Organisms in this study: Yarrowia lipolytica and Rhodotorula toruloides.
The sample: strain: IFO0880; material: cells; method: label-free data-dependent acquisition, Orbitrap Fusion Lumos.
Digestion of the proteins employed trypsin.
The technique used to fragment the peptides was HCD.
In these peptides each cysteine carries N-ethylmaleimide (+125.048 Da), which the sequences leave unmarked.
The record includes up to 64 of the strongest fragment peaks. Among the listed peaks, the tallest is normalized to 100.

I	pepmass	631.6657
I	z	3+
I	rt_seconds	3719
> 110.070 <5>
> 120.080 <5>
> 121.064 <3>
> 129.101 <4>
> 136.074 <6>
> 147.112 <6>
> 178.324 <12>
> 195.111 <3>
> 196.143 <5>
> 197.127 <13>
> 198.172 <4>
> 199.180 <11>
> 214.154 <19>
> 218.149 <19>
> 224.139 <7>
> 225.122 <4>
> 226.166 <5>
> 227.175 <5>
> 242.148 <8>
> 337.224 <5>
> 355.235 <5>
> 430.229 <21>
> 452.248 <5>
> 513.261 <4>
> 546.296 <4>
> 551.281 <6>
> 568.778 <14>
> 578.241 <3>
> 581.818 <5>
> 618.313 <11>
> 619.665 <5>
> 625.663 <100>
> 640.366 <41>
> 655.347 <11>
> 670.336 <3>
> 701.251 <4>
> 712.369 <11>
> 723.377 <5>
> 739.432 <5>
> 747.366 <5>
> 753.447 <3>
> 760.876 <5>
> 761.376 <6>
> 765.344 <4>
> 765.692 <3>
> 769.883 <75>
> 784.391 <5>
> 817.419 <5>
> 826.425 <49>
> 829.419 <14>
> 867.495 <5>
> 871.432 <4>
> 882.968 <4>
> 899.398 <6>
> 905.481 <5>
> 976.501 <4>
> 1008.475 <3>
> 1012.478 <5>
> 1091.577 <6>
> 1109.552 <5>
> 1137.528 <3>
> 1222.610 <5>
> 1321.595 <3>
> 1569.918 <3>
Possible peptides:
- QLLN[Deamidated]NFASHQVPLPDAK	fairly confident, 85%
- QLLNN[Deamidated]FASHQVPLPDAK	doubtful, 10%
Matched intensity: 83%
Backbone bonds with an ion: 13 of 16
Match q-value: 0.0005
Observed mass: 1891.975 Da
Order not shown by the fragments: S8-H9, P12-L13, P14-D15
Peak assignments, taking the likeliest candidate:
147.11,y1
218.15,y2
430.23,y4
640.37,y6
739.43,y7
867.50,y8
1091.58,y10
546.30,y10^2+
581.82,y11^2+
655.35,y12^2+
712.37,y13^2+
769.88,y14^2+
826.43,y15^2+
551.28,y15^3+
882.97,y16^2+
242.15,b2
355.24,b3
129.10,y1-18
760.88,y14-18^2+
761.38,y14-17^2+
817.42,y15-18^2+
224.14,b2-18
225.12,b2-17
337.22,b3-18
452.25,b4-18
784.39,b7-18
871.43,b8-18
1008.48,b9-18
1137.53,b10-17
568.78,b10-18^2+
618.31,b11-18^2+
723.38,b13-18^2+
829.42,b15-18^2+
214.15,a2
625.66,precursor-18^3+
197.13,int. VP
199.18,int. LL-28
227.18,int. LL
110.07,imm. H
120.08,imm. F